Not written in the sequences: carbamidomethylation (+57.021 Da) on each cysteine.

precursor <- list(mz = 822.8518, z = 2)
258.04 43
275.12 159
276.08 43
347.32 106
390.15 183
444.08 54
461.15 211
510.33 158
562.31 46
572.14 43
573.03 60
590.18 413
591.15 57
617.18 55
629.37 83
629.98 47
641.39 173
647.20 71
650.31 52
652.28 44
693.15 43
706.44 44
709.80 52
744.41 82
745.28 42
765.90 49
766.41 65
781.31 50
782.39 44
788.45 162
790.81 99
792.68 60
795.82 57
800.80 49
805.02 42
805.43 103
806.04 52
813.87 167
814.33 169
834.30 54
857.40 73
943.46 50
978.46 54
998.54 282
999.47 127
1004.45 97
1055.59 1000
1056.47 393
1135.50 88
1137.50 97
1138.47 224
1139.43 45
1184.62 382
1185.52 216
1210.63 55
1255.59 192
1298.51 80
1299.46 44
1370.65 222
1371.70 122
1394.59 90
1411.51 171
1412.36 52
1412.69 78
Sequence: NCDAEGPLM(+15.99)MYISK
Match probability: 98%
Modified residues: oxidation on M9
Monoisotopic mass: 1643.6994 Da
Error: -6.3 ppm
Bond coverage: 12 of 13
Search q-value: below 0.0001
Taxon: Prymnesium parvum
Peak labels:
258.04 43 [b(2)-17]
275.12 159 [b(2)]
276.08 43 [?]
347.32 106 [y(3)]
390.15 183 [b(3)]
444.08 54 [b(4)-17]
461.15 211 [b(4)]
510.33 158 [y(4)]
562.31 46 [a(5)]
572.14 43 [b(5)-18]
573.03 60 [?]
590.18 413 [b(5)]
591.15 57 [b(5) isotope]
617.18 55 [?]
629.37 83 [b(6)-18]
629.98 47 [?]
641.39 173 [y(5)]
647.20 71 [b(6)]
650.31 52 [?]
652.28 44 [?]
693.15 43 [?]
706.44 44 [?]
709.80 52 [?]
744.41 82 [b(7)]
745.28 42 [b(7) isotope]
765.90 49 [y(13)^2+]
766.41 65 [?]
781.31 50 [?]
782.39 44 [?]
788.45 162 [y(6)]
790.81 99 [?]
792.68 60 [?]
795.82 57 [?]
800.80 49 [?]
805.02 42 [?]
805.43 103 [?]
806.04 52 [?]
813.87 167 [prec-18^2+]
814.33 169 [?]
834.30 54 [?]
857.40 73 [b(8)]
943.46 50 [?]
978.46 54 [?]
998.54 282 [y(8)]
999.47 127 [y(8) isotope]
1004.45 97 [b(9)]
1055.59 1000 [y(9)]
1056.47 393 [y(9) isotope]
1135.50 88 [b(10)]
1137.50 97 [?]
1138.47 224 [?]
1139.43 45 [?]
1184.62 382 [y(10)]
1185.52 216 [y(10) isotope]
1210.63 55 [?]
1255.59 192 [y(11)]
1298.51 80 [b(11)]
1299.46 44 [b(11) isotope]
1370.65 222 [y(12)]
1371.70 122 [y(12) isotope]
1394.59 90 [b(12)-17]
1411.51 171 [b(12)]
1412.36 52 [b(12) isotope]
1412.69 78 [?]

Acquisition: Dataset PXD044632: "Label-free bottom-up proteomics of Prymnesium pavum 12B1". Biological source: Prymnesium parvum. Experimental condition: strain: 12B1; material: lyophilized cell pellet; extract: tryptic peptides (urea/SDS lysate). Digestion protease: trypsin. Spectra were recorded on Orbitrap Fusion using CID fragmentation. MS2 resolution: low (0.5 m/z tolerance).